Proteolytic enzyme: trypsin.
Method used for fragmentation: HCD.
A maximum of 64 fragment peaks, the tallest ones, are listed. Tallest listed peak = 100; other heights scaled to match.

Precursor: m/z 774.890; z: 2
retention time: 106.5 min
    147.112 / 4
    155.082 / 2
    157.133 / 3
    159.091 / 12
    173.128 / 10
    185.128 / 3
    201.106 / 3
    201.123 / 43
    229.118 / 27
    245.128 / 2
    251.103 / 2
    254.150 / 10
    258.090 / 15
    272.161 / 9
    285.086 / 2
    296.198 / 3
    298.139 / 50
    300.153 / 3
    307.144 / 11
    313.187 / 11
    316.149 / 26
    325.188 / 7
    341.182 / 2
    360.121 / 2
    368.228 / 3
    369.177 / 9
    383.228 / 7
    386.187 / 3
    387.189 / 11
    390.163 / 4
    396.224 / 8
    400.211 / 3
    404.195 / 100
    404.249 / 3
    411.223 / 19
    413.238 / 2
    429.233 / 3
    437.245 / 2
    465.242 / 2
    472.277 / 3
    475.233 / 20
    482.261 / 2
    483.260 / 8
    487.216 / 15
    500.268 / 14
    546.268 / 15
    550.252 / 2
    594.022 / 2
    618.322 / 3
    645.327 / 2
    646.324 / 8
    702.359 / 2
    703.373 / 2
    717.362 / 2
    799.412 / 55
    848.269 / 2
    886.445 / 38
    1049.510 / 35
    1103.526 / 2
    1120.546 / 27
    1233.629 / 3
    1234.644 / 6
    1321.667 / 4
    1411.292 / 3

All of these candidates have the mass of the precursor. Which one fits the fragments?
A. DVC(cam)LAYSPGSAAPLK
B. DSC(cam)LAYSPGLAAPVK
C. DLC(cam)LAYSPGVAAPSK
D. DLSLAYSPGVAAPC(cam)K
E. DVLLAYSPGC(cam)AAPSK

D, namely DLSLAYSPGVAAPC(cam)K. Number of matched b and y ions: 1 for A, 1 for B, 2 for C, 16 for D and 1 for E.

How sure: 99%
Peak labels:
- y1, 147.112
- int(PG), 155.082
- int(LA-CO), 157.133
- int(LA), 185.128
- a2, 201.123
- b2, 229.118
- int(YS), 251.103
- int(PGV), 254.150
- int(PC(cam)), 258.090
- int(SLA), 272.161
- b3-H2O, 298.139
- y2, 307.144
- b3, 316.149
- int(PGVA), 325.188
- int(SPGV), 341.182
- y3-H2O, 386.187
- int(PGVAA), 396.224
- y8++, 400.211
- y3, 404.195
- b4-H2O, 411.223
- b4, 429.233
- a5, 472.277
- y4, 475.233
- b5-H2O, 482.261
- b5, 500.268
- y5, 546.268
- y7, 702.359
- y8, 799.412
- y9, 886.445
- y10, 1049.510
- y11-NH3, 1103.526
- y11, 1120.546
- y12, 1233.629